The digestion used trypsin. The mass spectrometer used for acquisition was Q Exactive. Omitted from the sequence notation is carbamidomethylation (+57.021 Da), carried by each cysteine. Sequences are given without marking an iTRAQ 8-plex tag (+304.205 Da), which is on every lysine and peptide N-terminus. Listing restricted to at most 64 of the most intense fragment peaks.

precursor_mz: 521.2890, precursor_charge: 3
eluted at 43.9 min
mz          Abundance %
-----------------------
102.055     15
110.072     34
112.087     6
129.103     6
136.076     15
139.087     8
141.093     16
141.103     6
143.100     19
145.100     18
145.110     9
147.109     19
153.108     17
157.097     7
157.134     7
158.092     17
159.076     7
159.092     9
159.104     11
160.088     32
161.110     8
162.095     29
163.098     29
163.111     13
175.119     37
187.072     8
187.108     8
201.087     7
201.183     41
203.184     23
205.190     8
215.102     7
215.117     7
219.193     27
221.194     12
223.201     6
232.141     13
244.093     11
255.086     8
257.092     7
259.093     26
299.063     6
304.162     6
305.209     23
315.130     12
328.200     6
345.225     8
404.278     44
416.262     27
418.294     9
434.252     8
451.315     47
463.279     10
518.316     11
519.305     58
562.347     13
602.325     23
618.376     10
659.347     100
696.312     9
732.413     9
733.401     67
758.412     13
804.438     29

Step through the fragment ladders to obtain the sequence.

The precursor at m/z 521.2890, charge 3+, has a neutral mass of 1560.845 Da.

y ions: C-terminus first, starting mass water plus a proton (19.018):
y1 175.119: +156.101 = R
y2 232.141: +57.022 = G
y3 345.225: +113.084 = L/I
y4 416.262: +71.037 = A
y(n) 602.325: +186.063 = a gap, perhaps W, or A + D, or E + G
y(n) 659.347: +57.022 = G
y(n) 758.412: +99.065 = V
Difference between MH+ and the last y ion: 803.44 = a gap, left open

For the b series, read from the N-terminus and start from a proton (1.007):
b1 404.278: +403.271 = V with the terminal +304.21
b2 519.305: +115.027 = perhaps D
b3 618.376: +99.071 = V
b4 733.401: +115.025 = D
b5 804.438: +71.037 = A

Result: V[115.027]VDAVG[186.063]ALGR, incomplete where a mass is shown. Read L as L or I.

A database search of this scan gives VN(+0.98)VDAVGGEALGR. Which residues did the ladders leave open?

115.027 Da is N(+0.98), whose residues add up to 115.027.
186.063 Da is GE, whose residues add up to 186.064.
The whole peptide comes to 1560.841 Da, against 1560.845 measured.

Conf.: confident, 99%
Peak assignments:
- 102.055: imm E
- 112.087: imm R-17
- 158.092: y1-17
- 175.119: y1
- 215.117: y2-17
- 232.141: y2
- 244.093: internal GGE
- 315.130: internal GGEA
- 328.200: y3-17
- 345.225: y3
- 404.278: b1
- 416.262: y4
- 519.305: b2
- 602.325: y6
- 618.376: b3
- 659.347: y7
- 733.401: b4
- 758.412: y8
- 804.438: b5